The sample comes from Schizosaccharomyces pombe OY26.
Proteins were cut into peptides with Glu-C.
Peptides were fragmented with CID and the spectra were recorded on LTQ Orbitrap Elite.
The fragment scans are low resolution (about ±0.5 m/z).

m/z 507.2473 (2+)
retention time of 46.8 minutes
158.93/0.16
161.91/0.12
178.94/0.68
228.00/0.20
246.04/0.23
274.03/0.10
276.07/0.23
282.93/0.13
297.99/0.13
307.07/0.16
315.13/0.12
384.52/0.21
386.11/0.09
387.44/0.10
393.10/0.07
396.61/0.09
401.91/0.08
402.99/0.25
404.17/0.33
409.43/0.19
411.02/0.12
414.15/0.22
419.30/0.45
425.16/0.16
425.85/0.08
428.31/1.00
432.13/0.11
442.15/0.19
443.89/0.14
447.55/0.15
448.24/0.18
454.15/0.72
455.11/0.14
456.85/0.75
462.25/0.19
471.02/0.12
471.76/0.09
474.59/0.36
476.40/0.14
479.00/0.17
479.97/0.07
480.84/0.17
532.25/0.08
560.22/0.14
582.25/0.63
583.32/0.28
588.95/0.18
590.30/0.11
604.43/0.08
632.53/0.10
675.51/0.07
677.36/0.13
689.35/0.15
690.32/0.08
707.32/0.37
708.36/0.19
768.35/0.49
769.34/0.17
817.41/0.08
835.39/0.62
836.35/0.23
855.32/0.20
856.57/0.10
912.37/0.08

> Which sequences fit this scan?
TGSWKFKC(cam)
How sure: high

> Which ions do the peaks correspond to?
[(178.94, "y(1)"), (228.00, "b(3)-H2O"), (246.04, "b(3)"), (307.07, "y(2)"), (414.15, "b(4)-H2O"), (428.31, "y(6)++"), (432.13, "b(4)"), (454.15, "y(3)"), (455.11, "y(3) isotope"), (456.85, "y(7)++"), (532.25, "a(5)"), (560.22, "b(5)"), (582.25, "y(4)"), (583.32, "y(4) isotope"), (689.35, "b(6)-H2O"), (707.32, "b(6)"), (708.36, "b(6) isotope"), (768.35, "y(5)"), (769.34, "y(5) isotope"), (817.41, "b(7)-H2O"), (835.39, "b(7)"), (836.35, "b(7) isotope"), (855.32, "y(6)"), (912.37, "y(7)")]

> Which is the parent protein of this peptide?
Uncharacterized protein C922.04 (SPAC922.04, Q9URX2), residues 110 to 117.